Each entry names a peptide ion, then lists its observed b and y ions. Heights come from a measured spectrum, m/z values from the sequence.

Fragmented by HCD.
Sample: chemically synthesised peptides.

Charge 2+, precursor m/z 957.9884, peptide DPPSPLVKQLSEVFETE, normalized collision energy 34
1518.805		2 "y13"
1390.758		9 "b13"
1291.689		9 "b12"
1209.600		3 "y10"
1162.647		4 "b11"
1075.615		9 "b10"
962.531		8 "b9"
900.475		3 "y16^2+"
833.938		4 "b15^2+"
769.417		5 "b14^2+"
711.380		2 "y12^2+"
706.377		37 "b7"
695.882		14 "b13^2+"
646.348		18 "b12^2+"
607.309		9 "b6"
581.827		4 "b11^2+"
538.311		4 "b10^2+"
525.219		13 "y4"
494.225		2 "b5"
397.172		43 "b4"
310.140		23 "b3"
249.108		100 "y2"
213.087		58 "b2"
148.060		37 "y1"

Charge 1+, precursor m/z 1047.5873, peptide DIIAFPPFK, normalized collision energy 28
932.560		1 "y8"
819.476		2 "y7"
706.392		4 "y6"
657.361		2 "b6"
635.355		10 "y5"
560.308		3 "b5"
488.287		100 "y4"
413.239		14 "b4"
391.234		4 "y3"
342.202		8 "b3"
229.118		3 "b2"

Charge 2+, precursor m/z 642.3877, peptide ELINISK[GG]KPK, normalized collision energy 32
1041.641		35 "y8"
928.557		79 "y7"
814.515		35 "y6"
701.430		100 "y5"
670.377		10 "b6"
614.398		14 "y4"
583.345		9 "b5"
521.324		36 "y8^2+"
470.261		17 "b4"
464.782		11 "y7^2+"
372.261		17 "y3"
356.218		14 "b3"
244.166		37 "y2"
243.134		74 "b2"
147.113		16 "y1"

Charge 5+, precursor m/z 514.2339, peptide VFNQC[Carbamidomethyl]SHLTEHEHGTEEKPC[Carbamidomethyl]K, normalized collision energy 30
1039.955		7 "y17^2+"
959.939		16 "y16^2+"
948.445		33 "y8"
847.894		22 "y14^2+"
791.352		60 "y13^2+"
774.339		74 "y19^3+"
740.828		16 "y12^2+"
736.325		30 "y18^3+"
693.639		100 "y17^3+"
677.304		15 "b11^2+"
676.307		26 "y11^2+"
661.334		7 "y5"
640.295		38 "y16^3+"
611.285		30 "y15^3+"
607.777		7 "y10^2+"
565.598		8 "y14^3+"
543.256		40 "y9^2+"
532.291		7 "y4"
527.904		5 "y13^3+"
474.726		7 "y8^2+"
451.872		4 "b11^3+"
451.207		8 "y11^3+"
404.196		97 "y3"
362.506		7 "y9^3+"
331.171		16 "y5^2+"
307.143		14 "y2"
247.144		48 "b2"
147.113		21 "y1"

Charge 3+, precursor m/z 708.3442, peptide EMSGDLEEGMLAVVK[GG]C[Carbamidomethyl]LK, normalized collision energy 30
1490.771		4 "y12"
1361.728		13 "y11"
1232.685		24 "y10"
1175.664		6 "y9"
1079.402		11 "b10"
1044.623		43 "y8"
948.362		14 "b9"
931.971		37 "y16^2+"
931.539		100 "y7"
888.455		21 "y15^2+"
860.502		75 "y6"
859.944		7 "y14^2+"
802.431		23 "y13^2+"
761.434		84 "y5"
745.889		22 "y12^2+"
681.368		15 "y11^2+"
662.365		57 "y4"
616.846		16 "y10^2+"
522.815		7 "y8^2+"
466.273		7 "y7^2+"
430.755		13 "y6^2+"
420.228		23 "y3"
381.221		12 "y5^2+"
261.090		18 "b2"
260.197		5 "y2"
147.113		18 "y1"

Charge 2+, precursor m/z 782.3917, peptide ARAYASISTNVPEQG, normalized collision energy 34
1360.686		13 "b13"
1134.590		60 "b11"
1035.522		81 "b10"
921.479		10 "b9"
820.431		11 "b8"
733.399		17 "b7"
620.315		15 "b6"
567.799		5 "b11^2+"
533.283		5 "b5"
529.262		6 "y5"
430.193		100 "y4"
333.140		10 "y3"
228.146		3 "b2"
204.098		76 "y2"

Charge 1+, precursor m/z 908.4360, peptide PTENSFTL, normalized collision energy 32
777.341		20 "b7"
676.294		30 "b6"
529.225		75 "b5"
442.193		100 "b4"
328.150		75 "b3"
199.108		49 "b2"

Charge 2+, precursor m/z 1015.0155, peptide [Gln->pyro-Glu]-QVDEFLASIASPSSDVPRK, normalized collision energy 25
1574.854		1 "y15"
1427.785		8 "y14"
1314.701		31 "y13"
1243.664		48 "y12"
1156.632		23 "y11"
1144.552		8 "b11"
1057.520		22 "b10"
1043.548		92 "y10"
986.483		7 "b9"
972.511		71 "y9"
909.965		5 "y17^2+"
885.479		71 "y8"
873.399		20 "b8"
852.452		20 "y16^2+"
788.426		11 "y7"
787.930		14 "y15^2+"
786.367		65 "b7"
715.330		90 "b6"
714.396		13 "y14^2+"
701.394		6 "y6"
657.854		13 "y13^2+"
622.336		5 "y12^2+"
614.362		4 "y5"
602.246		100 "b5"
499.335		46 "y4"
455.177		43 "b4"
400.267		44 "y3"
326.135		5 "b3"
303.214		2 "y2"
147.113		3 "y1"

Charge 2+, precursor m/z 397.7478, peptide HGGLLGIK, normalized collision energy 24
657.429		100 "y7"
648.383		51 "b7"
600.408		20 "y6"
543.386		1 "y5"
535.299		93 "b6"
478.277		14 "b5"
430.302		5 "y4"
365.193		15 "b4"
317.218		15 "y3"
268.153		4 "b6^2+"
260.197		11 "y2"
252.109		4 "b3"
195.088		20 "b2"
147.113		67 "y1"